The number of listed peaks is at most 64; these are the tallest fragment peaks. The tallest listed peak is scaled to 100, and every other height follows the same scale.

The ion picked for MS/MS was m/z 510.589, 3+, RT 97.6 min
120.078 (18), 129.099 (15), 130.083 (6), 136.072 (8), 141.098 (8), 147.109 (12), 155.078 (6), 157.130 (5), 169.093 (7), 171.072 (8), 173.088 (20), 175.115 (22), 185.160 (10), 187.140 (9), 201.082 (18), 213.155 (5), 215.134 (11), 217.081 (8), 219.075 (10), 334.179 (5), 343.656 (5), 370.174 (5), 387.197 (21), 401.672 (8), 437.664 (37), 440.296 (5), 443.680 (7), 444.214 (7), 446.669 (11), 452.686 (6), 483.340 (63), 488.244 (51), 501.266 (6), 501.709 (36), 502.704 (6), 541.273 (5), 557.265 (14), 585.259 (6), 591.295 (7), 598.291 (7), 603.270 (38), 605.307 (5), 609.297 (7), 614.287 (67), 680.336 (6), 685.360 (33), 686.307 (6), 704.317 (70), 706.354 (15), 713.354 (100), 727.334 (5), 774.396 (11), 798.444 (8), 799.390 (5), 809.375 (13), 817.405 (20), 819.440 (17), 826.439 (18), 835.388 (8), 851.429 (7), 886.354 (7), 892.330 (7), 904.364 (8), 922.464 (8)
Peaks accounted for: 120.078 -> b(2)-NH3²⁺, 217.081 -> TD internal, 343.656 -> y(6)-H2O²⁺, 370.174 -> y(3)-NH3, 387.197 -> y(3), 488.244 -> y(4), 557.265 -> b(5), 585.259 -> y(5)-H2O, 603.270 -> y(5), 614.287 -> b(6), 685.360 -> a(7), 686.307 -> y(6)-H2O, 704.317 -> y(6), 713.354 -> b(7), 798.444 -> a(8), 799.390 -> y(7)-H2O, 817.405 -> y(7), 826.439 -> b(8)
Top candidate: RVDADGVITDTPDR [99%]
Explained intensity: 49%
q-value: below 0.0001
Measured neutral mass: 1528.745 Da
Stretches of unproven order: R1-D5, P12-R14

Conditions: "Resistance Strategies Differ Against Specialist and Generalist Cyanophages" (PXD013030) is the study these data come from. Sample details: organism: Synechococcus; treatment: cyanophage infection. Digestion was done with trypsin. Fragment spectra were generated by HCD and measured on Q Exactive.